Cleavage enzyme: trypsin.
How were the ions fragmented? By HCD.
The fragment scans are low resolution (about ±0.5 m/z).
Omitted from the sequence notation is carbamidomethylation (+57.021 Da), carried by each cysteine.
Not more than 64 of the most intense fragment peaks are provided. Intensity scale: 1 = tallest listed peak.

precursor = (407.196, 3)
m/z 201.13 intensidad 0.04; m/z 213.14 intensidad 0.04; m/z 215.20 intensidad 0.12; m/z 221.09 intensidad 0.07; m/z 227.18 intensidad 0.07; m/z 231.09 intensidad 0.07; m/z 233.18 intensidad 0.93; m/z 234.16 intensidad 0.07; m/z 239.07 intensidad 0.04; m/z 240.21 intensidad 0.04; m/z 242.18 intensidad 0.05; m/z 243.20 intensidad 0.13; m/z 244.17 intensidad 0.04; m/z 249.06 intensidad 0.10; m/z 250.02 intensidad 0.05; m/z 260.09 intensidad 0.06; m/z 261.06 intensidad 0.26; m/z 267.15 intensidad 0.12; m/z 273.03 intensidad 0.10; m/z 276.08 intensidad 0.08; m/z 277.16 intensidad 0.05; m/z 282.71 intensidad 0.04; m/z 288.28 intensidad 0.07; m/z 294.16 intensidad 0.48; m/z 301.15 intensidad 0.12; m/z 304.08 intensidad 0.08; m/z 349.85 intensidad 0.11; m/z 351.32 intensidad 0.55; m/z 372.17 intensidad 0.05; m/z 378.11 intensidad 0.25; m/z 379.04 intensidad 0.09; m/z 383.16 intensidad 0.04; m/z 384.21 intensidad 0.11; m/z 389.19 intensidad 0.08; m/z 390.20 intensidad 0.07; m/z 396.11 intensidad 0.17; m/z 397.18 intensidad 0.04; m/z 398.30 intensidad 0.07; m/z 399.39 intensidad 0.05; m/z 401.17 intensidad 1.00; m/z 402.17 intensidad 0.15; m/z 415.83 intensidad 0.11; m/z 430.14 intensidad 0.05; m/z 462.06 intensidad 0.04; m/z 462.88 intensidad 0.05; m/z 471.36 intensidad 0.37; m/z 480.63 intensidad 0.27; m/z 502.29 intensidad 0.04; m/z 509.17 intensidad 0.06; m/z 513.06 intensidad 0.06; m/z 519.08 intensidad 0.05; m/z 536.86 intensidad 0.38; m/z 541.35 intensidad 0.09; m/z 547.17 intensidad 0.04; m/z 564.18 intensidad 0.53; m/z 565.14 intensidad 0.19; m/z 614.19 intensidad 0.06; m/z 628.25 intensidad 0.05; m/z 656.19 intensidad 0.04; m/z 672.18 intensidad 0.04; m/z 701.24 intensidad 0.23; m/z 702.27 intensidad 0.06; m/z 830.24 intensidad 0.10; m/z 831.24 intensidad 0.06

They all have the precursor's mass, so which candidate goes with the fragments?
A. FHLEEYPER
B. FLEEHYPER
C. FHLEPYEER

B

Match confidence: secure
Identified fragments: a2 = 233.18 | b4 2+ = 260.09 | b2 = 261.06 | y4 2+ = 282.71 | y2 = 304.08 | y5 2+ = 351.32 | y3-H2O = 383.16 | y3 = 401.17 | y3 M+1 = 402.17 | y6 2+ = 415.83 | y7-H2O 2+ = 471.36 | y7 2+ = 480.63 | b4 = 519.08 | y8 2+ = 536.86 | y4 = 564.18 | y4 M+1 = 565.14 | b5 = 656.19 | y5 = 701.24 | y5 M+1 = 702.27 | y6 = 830.24 | y6 M+1 = 831.24